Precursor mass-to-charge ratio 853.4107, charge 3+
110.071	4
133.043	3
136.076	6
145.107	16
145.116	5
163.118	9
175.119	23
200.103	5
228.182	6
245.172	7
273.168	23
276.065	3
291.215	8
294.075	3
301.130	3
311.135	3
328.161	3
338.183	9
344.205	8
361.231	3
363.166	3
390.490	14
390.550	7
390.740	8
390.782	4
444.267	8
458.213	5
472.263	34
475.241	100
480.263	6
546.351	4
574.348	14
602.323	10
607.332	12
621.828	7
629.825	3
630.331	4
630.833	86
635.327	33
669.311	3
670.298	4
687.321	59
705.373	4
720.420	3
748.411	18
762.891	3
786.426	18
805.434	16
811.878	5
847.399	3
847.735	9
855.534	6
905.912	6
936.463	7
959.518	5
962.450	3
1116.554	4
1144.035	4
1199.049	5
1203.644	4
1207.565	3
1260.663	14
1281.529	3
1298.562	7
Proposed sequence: [+144.1021]-QAQYLGMSC[+57.0215]DGPFK[+144.1021]PDHYR
Certainty: 99%
Other candidates: none found
Modified residues: an iTRAQ 4-plex tag on the N-terminus, carbamidomethylation on C9 and an iTRAQ 4-plex tag on K14 | Formula: C107[13C]6H168N30[15N]2O32S2 | Mass error: +0.7 ppm | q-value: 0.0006 | Measured neutral mass: 2557.210 Da | Residues the ladder does not order: S8-D10, P12-F13, P15-D16
Identified fragments: imm. H = 110.071; imm. C(cam) = 133.043; imm. Y = 136.076; y1 = 175.119; int(AQ) = 200.103; a1 = 245.172; b1 = 273.168; int(C[+57.0215]D) = 276.065; int(HY) = 301.130; y2 = 338.183; b2 = 344.205; int(AQY) = 363.166; a3 = 444.267; y3-NH3 = 458.213; b3 = 472.263; y3 = 475.241; y6^2 = 480.263; int(GPFK[+144.1021]) = 574.348; y8^2 = 602.323; a4 = 607.332; y9-H2O^2 = 621.828; y9^2 = 630.833; b4 = 635.327; y5-H2O = 669.311; y5-NH3 = 670.298; y5 = 687.321; a5 = 720.420; b5 = 748.411; b6 = 805.434; y12^2 = 811.878; parent-H2O^3 = 847.399; parent-NH3^3 = 847.735; y14^2 = 905.912; y6 = 959.518; y15^2 = 962.450; y8 = 1203.644; y9 = 1260.663; b10-NH3 = 1281.529; b10 = 1298.562

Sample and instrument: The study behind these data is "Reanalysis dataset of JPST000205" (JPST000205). Organism(s): Homo sapiens. Conditions of this sample: strain: HCT116; material: cells; health: colorectal cancer; itraq mix: metastatic clone (116, 117) vs non-metastatic parent clone (114, 115). The proteins underwent trypsin digestion. The instrument used was LTQ Orbitrap Velos.